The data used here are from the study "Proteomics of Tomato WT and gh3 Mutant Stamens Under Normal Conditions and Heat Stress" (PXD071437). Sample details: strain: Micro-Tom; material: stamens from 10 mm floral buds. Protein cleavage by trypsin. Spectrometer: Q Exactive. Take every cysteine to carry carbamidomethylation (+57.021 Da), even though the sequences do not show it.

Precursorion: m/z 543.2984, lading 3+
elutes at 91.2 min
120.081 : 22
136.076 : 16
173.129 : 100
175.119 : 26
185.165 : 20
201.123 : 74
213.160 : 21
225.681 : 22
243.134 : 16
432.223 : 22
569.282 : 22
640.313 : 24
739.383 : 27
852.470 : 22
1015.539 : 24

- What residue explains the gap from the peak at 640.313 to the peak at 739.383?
  The gap equals 99.070 and corresponds to valine (V), which has a residue mass of 99.068.

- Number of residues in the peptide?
  It has 15 residues.

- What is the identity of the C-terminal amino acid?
  R (arginine).

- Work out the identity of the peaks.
  175.119 -> y1; 432.223 -> y4; 569.282 -> y5; 640.313 -> y6; 739.383 -> y7; 852.470 -> y8; 1015.539 -> y9; 201.123 -> b2; 173.129 -> a2; 185.165 -> int VI-CO; 213.160 -> int VI; 243.134 -> int IE; 136.076 -> immonium Y

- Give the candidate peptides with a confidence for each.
  SLAVIEYLVAHGAER
How sure: 0.99